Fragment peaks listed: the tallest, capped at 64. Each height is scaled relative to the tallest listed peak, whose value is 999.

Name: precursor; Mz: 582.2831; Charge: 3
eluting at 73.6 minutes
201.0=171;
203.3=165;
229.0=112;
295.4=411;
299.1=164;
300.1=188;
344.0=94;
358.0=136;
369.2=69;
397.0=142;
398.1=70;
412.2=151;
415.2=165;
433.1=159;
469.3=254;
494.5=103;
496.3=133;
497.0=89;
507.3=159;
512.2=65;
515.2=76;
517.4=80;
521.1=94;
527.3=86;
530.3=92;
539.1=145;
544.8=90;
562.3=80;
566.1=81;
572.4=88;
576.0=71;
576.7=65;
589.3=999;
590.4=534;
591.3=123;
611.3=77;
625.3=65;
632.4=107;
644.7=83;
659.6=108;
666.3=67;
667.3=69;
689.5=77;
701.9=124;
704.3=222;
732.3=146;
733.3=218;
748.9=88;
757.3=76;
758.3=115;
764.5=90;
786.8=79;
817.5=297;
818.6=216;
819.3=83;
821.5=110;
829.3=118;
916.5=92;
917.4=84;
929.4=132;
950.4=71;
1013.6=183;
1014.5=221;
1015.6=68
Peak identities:
589.3: y4
295.4: y4²⁺
704.3: y5 +D
817.5: y6 +L
916.5: y7 +V
1013.6: y8 +P
507.3: y8²⁺
530.3: b5
732.3: b7 +SD
829.3: b8 +P
300.1: b3-H2O
415.2: b4-H2O or b8²⁺
Proposed peptides:
  AVFDPSDPVLDPMWR (0.99)
Molecular formula: C80H117N19O23S | Monoisotopic mass: 1743.8290 Da | Matched intensity: 33% | Protein: Photosystem II CP47 reaction center protein (psbB, P56777) | Residues: 43-57 | Organism: Arabidopsis thaliana | Order not shown by the fragments: A1-P5, S6-D7, P12-R15

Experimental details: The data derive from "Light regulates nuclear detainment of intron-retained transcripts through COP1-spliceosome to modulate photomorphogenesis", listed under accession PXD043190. The sample was prepared from Arabidopsis thaliana. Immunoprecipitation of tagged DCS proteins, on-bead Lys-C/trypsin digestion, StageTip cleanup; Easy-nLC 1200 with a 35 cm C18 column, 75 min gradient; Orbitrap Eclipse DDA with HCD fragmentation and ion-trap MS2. Experimental condition: genotype: DCS5 overexpression (YFP tag); treatment: immunoprecipitation bait DCS5 (YFP tag). Proteins were digested with trypsin. Fragmentation method: HCD. Fragment masses are of low resolution, good to about 0.5 m/z.